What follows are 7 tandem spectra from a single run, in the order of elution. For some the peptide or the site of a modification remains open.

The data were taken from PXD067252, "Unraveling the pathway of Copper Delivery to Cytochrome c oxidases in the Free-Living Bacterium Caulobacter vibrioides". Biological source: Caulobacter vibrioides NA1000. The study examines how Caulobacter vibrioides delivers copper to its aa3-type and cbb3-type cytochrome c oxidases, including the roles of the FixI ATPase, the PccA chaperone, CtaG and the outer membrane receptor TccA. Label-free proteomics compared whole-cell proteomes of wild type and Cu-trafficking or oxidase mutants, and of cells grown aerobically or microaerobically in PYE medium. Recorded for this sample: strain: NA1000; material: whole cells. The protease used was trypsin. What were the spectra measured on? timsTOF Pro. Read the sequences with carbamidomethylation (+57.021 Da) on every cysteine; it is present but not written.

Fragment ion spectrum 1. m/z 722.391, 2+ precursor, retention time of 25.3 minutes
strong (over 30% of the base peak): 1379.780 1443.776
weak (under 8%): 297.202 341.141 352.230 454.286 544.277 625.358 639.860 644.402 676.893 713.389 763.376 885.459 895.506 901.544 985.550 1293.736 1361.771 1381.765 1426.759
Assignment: RPAAM[Oxidation]EQLATLAR, probability 60%
Peak identities: y6 = 644.402 | a3 = 297.202 | precursor-H2O^2+ = 713.389 | precursor = 1443.776

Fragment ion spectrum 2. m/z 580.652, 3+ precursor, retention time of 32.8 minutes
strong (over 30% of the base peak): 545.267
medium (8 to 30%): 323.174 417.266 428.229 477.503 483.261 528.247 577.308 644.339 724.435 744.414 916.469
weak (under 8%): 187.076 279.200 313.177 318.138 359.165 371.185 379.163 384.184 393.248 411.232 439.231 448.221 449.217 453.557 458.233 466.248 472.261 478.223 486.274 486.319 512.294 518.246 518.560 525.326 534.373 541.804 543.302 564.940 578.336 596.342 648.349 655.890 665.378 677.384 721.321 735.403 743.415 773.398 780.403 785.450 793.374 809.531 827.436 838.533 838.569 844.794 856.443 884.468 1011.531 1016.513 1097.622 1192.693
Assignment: LKPGQTVLCVVPESGR, probability 90%
Theoretical neutral mass: 1738.9400 Da | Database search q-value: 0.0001
Peak identities: y4 = 448.221 | y5 = 545.267 | y6 = 644.339 | y7 = 743.415 | y9 = 1016.513 | b7 = 724.435 | y5-NH3 = 528.247 | VLCV internal = 472.261 | PGQTV internal = 483.261 | PGQTVL internal = 596.342

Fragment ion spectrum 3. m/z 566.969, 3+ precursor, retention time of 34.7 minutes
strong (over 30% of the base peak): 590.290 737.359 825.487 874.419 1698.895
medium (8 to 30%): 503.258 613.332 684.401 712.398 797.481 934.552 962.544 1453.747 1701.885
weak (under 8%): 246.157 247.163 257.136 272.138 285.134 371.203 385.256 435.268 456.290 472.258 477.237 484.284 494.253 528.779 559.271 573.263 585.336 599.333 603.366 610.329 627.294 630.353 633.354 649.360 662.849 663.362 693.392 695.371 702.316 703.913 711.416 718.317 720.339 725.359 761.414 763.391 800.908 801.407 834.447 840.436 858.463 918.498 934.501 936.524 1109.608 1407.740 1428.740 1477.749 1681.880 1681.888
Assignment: RDVIEVLHFSGAEAR, probability 99%
Theoretical neutral mass: 1697.8849 Da | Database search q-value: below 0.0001
Peak identities: y2 = 246.157 | y5 = 503.258 | y6 = 590.290 | y7 = 737.359 | y8 = 874.419 | y9^2+ = 494.253 | b2 = 272.138 | b3 = 371.203 | b4 = 484.284 | b5 = 613.332 | b6 = 712.398 | b7 = 825.487 | b8 = 962.544 | b9 = 1109.608 | b12^2+ = 662.849 | b13 = 1453.747 | y6-NH3 = 573.263 | y7-NH3 = 720.339 | y14-NH3^2+ = 763.391 | b6-NH3 = 695.371 | a5 = 585.336 | a6 = 684.401 | a8 = 934.552 | precursor = 1698.895 | HF internal = 285.134

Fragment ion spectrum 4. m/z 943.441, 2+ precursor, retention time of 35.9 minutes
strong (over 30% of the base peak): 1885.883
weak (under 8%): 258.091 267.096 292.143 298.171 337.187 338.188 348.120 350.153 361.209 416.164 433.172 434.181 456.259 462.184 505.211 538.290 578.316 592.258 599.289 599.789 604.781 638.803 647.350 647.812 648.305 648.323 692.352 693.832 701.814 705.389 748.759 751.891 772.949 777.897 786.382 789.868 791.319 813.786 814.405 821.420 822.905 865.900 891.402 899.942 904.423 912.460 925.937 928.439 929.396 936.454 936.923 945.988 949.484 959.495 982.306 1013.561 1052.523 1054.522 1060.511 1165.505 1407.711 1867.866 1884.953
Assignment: EDSFLPHGLASEPMAER, probability 90%
Theoretical neutral mass: 1884.8676 Da | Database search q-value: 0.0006
Peak identities: y10 = 1060.511 | y11^2+ = 599.289 | y12^2+ = 647.812 | y13 = 1407.711 | y14^2+ = 777.897 | y15^2+ = 821.420 | b5 = 592.258 | y12-H2O^2+ = 638.803 | precursor = 1885.883 | y11^2+ isotope = 599.789

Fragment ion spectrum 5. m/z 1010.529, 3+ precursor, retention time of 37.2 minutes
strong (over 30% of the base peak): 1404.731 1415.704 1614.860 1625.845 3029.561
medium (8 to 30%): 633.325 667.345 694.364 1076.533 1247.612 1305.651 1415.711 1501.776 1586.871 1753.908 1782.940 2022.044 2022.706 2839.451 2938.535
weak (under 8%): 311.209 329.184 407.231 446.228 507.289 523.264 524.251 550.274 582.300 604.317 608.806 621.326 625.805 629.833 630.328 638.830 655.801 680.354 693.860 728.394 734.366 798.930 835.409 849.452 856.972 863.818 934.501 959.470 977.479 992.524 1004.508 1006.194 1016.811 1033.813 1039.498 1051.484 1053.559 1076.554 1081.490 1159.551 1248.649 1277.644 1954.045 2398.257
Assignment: VAHGGTVGPGGSVSLGAPLPAPVESTTPEPYK, probability 90%
Theoretical neutral mass: 3028.5506 Da | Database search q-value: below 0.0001
Peak identities: y3 = 407.231 | y5 = 633.325 | y6 = 734.366 | y7 = 835.409 | y9 = 1051.484 | y11 = 1247.612 | y13 = 1415.704 | y15 = 1625.845 | y17 = 1753.908 | y19 = 1954.045 | b6 = 523.264 | b12 = 977.479 | b13 = 1076.554 | b14^2+ = 582.300 | b15^2+ = 638.830 | b16^2+ = 667.345 | b17 = 1404.731 | b18 = 1501.776 | b19 = 1614.860 | b21 = 1782.940 | b7-H2O = 604.317 | b12-H2O = 959.470 | b15-H2O^2+ = 629.833 | b17-H2O^2+ = 693.860 | b19-H2O^2+ = 798.930 | a19 = 1586.871 | precursor-H2O^3+ = 1004.508 | precursor = 3029.561 | SLGA internal = 329.184

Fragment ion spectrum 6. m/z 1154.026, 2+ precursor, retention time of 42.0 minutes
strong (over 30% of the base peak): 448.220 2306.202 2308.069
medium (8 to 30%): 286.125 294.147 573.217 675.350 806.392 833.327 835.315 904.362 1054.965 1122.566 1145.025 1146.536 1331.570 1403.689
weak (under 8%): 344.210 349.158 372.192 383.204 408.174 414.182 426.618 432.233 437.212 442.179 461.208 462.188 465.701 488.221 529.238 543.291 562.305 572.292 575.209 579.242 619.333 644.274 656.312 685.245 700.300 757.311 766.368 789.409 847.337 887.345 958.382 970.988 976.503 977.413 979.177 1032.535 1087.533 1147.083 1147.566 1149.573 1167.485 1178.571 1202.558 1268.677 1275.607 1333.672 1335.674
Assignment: QAQMMQDAAGPMAGLMGGLPGM[Oxidation]K, probability 90%
Theoretical neutral mass: 2306.0350 Da | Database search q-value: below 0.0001
Peak identities: y2 = 294.147 | y4 = 448.220 | y7 = 675.350 | y8 = 806.392 | y10 = 976.503 | y12 = 1178.571 | y13 = 1275.607 | y15 = 1403.689 | b7 = 833.327 | b8 = 904.362 | b13 = 1331.570 | b4-NH3 = 442.179 | b5-NH3 = 573.217 | b6-H2O = 700.300 | b8-NH3 = 887.345 | b9-NH3 = 958.382 | precursor-H2O^2+ = 1145.025

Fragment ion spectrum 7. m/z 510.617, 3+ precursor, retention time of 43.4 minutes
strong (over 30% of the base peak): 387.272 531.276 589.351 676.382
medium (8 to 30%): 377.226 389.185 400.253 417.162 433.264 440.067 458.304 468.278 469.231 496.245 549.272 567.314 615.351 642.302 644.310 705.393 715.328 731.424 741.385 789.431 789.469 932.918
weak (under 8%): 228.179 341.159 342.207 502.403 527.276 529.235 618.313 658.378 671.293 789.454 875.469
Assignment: LLDGDQVISMAVLR, probability 99%
Theoretical neutral mass: 1528.8283 Da | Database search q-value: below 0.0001
Peak identities: y3 = 387.272 | y4 = 458.304 | y5 = 589.351 | y6 = 676.382 | y7 = 789.469 | b3 = 342.207 | b6 = 642.302 | b7 = 741.385 | y6-H2O = 658.378 | b5-H2O = 496.245 | SMAV internal = 389.185